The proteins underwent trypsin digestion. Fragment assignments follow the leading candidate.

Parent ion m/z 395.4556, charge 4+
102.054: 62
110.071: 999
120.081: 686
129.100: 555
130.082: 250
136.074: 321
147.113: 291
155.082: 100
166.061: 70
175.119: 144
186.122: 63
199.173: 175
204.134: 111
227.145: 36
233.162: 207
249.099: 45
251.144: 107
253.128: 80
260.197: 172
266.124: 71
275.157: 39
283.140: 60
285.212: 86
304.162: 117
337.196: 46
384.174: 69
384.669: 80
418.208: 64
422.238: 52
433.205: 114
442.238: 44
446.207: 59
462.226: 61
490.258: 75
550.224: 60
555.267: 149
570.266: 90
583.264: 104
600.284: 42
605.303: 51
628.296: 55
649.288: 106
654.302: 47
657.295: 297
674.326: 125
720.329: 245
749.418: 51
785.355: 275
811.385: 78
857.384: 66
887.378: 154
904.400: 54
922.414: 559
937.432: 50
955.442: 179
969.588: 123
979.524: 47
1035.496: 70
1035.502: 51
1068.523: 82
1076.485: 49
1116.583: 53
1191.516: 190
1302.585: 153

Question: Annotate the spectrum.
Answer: 147.113 -> y1 +K, 260.197 -> y2 +L, 979.524 -> y8, 1116.583 -> y9 +H, 186.122 -> b2 +KG, 283.140 -> b3-NH3, 446.207 -> b4-NH3, 583.264 -> b5-NH3, 654.302 -> b6-NH3, 1302.585 -> b11-NH3, 550.224 -> int(YRDD), 110.071 -> imm H, 136.074 -> imm Y

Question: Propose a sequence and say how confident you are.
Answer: KGNYHAVYRDDLK, probability 0.99

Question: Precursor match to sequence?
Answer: Theoretical m/z 395.4560; mass error -1.1 ppm.

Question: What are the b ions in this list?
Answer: b2.

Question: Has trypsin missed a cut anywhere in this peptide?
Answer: Number missed: 2, directly after K1 and R9.

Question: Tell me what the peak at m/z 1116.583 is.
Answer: Assignment for m/z 1116.583: y9, i.e. the last 9 residues (HAVYRDDLK), charge 1+.